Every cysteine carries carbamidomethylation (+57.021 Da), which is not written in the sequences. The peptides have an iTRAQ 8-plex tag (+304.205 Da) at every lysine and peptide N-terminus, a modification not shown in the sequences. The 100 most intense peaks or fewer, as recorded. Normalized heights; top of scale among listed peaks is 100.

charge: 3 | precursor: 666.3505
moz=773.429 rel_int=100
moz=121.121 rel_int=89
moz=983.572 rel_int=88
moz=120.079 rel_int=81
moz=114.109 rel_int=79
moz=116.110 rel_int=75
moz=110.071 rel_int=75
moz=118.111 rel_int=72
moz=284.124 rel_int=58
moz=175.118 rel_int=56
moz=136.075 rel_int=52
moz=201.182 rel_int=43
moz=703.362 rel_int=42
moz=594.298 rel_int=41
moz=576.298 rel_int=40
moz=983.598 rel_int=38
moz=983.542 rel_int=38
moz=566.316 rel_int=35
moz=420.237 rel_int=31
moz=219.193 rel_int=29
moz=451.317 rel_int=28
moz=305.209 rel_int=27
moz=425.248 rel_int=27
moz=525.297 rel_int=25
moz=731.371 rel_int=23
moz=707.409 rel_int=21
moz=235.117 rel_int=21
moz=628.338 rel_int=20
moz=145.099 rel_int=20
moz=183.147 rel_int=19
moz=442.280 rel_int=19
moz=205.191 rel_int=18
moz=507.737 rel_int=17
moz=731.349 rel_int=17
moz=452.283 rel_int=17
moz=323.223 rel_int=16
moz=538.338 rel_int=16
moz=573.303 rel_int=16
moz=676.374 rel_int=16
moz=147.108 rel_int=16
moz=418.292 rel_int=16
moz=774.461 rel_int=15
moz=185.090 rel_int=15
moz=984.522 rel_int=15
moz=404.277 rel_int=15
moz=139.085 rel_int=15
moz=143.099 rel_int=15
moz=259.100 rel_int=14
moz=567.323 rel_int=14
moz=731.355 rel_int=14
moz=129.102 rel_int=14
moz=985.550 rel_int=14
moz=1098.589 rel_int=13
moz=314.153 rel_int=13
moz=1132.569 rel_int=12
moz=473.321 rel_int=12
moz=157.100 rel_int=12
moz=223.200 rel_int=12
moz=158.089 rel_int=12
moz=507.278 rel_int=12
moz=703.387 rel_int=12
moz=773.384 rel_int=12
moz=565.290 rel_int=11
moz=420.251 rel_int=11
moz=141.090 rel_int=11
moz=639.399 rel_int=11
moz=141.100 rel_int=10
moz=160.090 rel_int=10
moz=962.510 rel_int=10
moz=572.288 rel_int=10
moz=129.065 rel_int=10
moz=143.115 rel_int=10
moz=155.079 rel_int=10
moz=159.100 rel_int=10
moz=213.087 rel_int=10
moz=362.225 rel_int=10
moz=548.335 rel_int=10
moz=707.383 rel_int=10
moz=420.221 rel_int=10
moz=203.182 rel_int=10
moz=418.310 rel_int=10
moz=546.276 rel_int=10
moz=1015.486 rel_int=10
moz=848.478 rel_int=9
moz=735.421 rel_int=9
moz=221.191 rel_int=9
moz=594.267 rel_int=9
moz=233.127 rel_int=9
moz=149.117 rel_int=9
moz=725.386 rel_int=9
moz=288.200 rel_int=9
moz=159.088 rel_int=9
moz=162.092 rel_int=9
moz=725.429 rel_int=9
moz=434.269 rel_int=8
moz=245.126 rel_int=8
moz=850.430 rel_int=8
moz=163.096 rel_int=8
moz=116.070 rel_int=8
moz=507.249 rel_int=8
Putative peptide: DSSHPADPLPSFPGLR
Certainty: 0.99
Other contenders: -
Modifications: only the fixed ones; Formula: C82[13C]7H137N24[15N]O27; Theoretical neutral mass: 1996.0321 Da; Precursor mass error: -1.2 ppm; Cleavages seen: 11 of 15; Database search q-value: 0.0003; Organism: Felis catus; Measured neutral mass: 1996.030 Da; Order not shown by the fragments: P5-A6, P8-L9, S11-F12, P13-G14
Fragment ions:
ion	m/z
y1	175.12
y2	288.20
y4	442.28
y6	676.37
y7	773.43
y9	983.57
y10	1098.59
b1	420.24
b2	507.28
b3	594.30
b4	731.36
b7^2	507.74
y1-17	158.09
y4-17	425.25
b3-18	576.30
a3	566.32
a4	703.36
internal-PAD	284.12
immonium H	110.07
cleaved tag	305.21
reporter ion	114.11
reporter ion	116.11
reporter ion	118.11
reporter ion	121.12
a3 M+1	567.32

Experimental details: Taxon: Felis catus. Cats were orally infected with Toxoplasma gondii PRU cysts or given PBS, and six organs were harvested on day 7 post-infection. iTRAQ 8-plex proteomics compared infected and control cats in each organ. The sample: time: 7 days post-infection. Proteins were subjected to digestion with trypsin. Analysis was carried out on TripleTOF 5600.